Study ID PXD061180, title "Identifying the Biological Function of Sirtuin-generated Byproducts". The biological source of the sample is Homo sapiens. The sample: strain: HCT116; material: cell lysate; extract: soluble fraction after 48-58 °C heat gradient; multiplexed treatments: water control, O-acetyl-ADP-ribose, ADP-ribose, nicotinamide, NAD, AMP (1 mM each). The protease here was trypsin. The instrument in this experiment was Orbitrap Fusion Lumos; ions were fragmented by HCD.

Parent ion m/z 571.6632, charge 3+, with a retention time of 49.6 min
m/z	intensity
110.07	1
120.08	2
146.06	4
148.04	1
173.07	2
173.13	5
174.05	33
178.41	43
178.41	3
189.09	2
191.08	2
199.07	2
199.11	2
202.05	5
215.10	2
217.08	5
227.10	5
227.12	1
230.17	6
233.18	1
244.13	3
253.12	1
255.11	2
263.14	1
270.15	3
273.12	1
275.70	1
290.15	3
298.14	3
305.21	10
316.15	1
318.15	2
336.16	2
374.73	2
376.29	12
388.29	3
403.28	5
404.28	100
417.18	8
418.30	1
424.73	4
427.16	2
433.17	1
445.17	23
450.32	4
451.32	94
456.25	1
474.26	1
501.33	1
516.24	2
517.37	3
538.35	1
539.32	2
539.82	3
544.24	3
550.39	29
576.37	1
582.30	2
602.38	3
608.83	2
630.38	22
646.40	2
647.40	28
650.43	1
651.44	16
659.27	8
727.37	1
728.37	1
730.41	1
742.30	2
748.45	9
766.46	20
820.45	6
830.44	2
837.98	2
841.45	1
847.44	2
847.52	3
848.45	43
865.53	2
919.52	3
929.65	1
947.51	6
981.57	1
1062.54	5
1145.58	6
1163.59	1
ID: [TMTpro]-VPEW[Dioxidation]VDTVK[TMTpro], 90%
Bond coverage: 8 of 8; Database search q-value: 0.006; Observed mass: 1711.968 Da; Residues whose order the peaks leave open: none
Fragment matches: [(189.09, "internal DT-CO"), (199.07, "internal DT-H2O"), (199.11, "internal PE-CO"), (215.10, "internal VD"), (217.08, "internal DT"), (227.10, "internal PE"), (275.70, "y_2(2+)"), (290.15, "internal W[Dioxidation]V-CO"), (298.14, "internal VDT-H2O"), (305.21, "whole tag"), (316.15, "internal VDT"), (318.15, "internal W[Dioxidation]V"), (374.73, "y_4-H2O(2+)"), (376.29, "a_1"), (404.28, "b_1"), (427.16, "internal PEW[Dioxidation]-H2O"), (433.17, "internal W[Dioxidation]VD"), (445.17, "internal PEW[Dioxidation]"), (451.32, "y_1"), (501.33, "b_2"), (544.24, "internal PEW[Dioxidation]V"), (550.39, "y_2"), (602.38, "a_3"), (630.38, "b_3"), (651.44, "y_3"), (659.27, "internal PEW[Dioxidation]VD"), (748.45, "y_4-H2O"), (766.46, "y_4"), (820.45, "a_4"), (830.44, "b_4-H2O"), (847.52, "y_5-H2O"), (848.45, "b_4"), (865.53, "y_5"), (919.52, "a_5"), (947.51, "b_5"), (1062.54, "b_6"), (1145.58, "b_7-H2O"), (1163.59, "b_7")]